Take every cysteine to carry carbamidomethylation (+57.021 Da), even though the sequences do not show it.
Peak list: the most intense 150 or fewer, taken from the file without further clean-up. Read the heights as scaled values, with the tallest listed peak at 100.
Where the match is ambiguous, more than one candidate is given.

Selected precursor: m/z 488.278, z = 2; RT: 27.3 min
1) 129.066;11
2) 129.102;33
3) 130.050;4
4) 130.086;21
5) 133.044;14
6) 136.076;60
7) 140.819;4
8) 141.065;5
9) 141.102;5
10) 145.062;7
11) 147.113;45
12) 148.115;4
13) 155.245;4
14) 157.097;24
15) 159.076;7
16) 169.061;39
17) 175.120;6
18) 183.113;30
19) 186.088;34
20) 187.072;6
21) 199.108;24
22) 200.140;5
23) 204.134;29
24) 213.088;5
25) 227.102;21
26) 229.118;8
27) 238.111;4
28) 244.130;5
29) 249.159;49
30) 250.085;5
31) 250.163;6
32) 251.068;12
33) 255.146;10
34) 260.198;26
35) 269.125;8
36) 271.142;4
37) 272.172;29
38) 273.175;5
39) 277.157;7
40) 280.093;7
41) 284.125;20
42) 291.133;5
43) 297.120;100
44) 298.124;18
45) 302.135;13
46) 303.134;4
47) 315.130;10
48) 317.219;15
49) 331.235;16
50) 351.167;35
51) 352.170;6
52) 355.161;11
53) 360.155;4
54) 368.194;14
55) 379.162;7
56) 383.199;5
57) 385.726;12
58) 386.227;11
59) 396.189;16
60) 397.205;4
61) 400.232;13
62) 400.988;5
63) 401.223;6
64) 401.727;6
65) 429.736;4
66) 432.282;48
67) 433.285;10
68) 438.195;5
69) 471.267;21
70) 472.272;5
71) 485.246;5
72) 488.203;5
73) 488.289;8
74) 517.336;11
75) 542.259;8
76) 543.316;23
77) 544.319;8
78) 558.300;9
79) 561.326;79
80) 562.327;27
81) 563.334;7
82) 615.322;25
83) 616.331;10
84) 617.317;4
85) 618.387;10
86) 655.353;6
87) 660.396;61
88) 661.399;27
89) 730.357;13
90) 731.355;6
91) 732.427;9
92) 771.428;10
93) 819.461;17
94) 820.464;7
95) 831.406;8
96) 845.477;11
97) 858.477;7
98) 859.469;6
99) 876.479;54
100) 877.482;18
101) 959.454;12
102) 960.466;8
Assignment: VGSNTSIIGK, probability 99%
Chemical formula: C41H74N12O15; Backbone bonds with an ion: 8 of 9; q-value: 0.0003; Taxon: Aspergillus oryzae; Precursor neutral mass: 974.541 Da; Order not fixed by the main ion series: S6-I7
Fragment matches:
129.102  a2
130.086  y1-NH3
147.113  y1
148.115  y1 M+1
157.097  b2
204.134  y2
244.130  b3
317.219  y3
360.155  internal GSNT
401.223  y8-H2O(2+)
401.727  y8-H2O(2+) M+1
429.736  y9-H2O(2+)
517.336  y5
618.387  y6
732.427  y7
819.461  y8
820.464  y8 M+1
858.477  y9-H2O
876.479  y9
877.482  y9 M+1
Probably mixed in: EGQVETALK, charge 2, m/z 487.76; its peaks: b2 187.072, y2 260.198, b3 315.130, y3 331.235, y4 432.282, y5 561.326, y6 660.396, y8 845.477

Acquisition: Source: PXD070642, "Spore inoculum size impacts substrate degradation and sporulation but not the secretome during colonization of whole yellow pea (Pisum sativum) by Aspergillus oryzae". Species listed for the study: Lathyrus oleraceus and Aspergillus oryzae RIB40. Experimental condition: material: aqueous extract of colonized pea; time: 7 days; medium: whole yellow pea (solid-state fermentation). Proteins were digested with trypsin. MS/MS acquired on Orbitrap Exploris 480.